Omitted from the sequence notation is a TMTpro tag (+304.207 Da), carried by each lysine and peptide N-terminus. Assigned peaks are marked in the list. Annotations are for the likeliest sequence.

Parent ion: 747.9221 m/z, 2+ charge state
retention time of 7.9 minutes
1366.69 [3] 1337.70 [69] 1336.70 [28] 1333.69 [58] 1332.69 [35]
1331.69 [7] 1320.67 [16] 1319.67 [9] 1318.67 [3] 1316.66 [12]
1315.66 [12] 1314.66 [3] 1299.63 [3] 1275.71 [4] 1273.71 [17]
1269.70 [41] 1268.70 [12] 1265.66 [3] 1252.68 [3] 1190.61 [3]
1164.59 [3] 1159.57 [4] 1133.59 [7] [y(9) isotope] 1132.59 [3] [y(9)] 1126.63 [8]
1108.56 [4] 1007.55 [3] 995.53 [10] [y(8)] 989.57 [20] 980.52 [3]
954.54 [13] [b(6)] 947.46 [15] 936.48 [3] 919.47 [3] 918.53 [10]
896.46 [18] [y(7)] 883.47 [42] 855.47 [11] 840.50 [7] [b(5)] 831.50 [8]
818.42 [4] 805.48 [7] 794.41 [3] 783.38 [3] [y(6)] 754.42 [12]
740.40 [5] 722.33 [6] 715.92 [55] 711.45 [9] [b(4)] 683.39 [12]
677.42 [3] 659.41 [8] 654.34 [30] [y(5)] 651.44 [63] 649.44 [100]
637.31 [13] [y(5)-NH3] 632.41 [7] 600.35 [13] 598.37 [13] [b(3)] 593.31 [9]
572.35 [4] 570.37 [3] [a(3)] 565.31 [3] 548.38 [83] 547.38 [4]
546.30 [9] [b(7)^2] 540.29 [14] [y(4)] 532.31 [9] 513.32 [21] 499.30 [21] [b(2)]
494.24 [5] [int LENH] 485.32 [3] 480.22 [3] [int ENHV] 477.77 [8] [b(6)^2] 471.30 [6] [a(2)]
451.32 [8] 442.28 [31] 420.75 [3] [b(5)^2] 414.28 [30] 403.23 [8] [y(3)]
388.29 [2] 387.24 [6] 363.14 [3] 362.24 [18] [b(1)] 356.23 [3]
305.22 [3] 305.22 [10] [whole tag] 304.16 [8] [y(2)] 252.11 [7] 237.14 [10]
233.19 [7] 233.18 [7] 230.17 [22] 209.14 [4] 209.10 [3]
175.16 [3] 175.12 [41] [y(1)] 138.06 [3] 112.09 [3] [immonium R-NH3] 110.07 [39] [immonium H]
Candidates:
1) GHVLENHVER as its M+1 isotope: probable, 90%
Mods: only the fixed ones
Formula: C58[13C]7H105N19[15N]2O19
Matched intensity: 24%
Cleavages seen: 9 of 9
Probably co-isolated: HASM[Oxidation]AEPK, charge 2, m/z 747.92; its peaks: y(1) 451.32, b(2) 513.32, y(2) 548.38, b(3) 600.35, y(3) 677.42, b(5) 818.42, b(6) 947.46

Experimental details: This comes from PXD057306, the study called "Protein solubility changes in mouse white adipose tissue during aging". Source species: Mus musculus. Sample conditions: run type: fraction series; material: white adipose tissue; fraction: basic pH reverse phase fraction 19. The proteins underwent trypsin digestion. MS instrument: Q Exactive HF | fragmentation: HCD.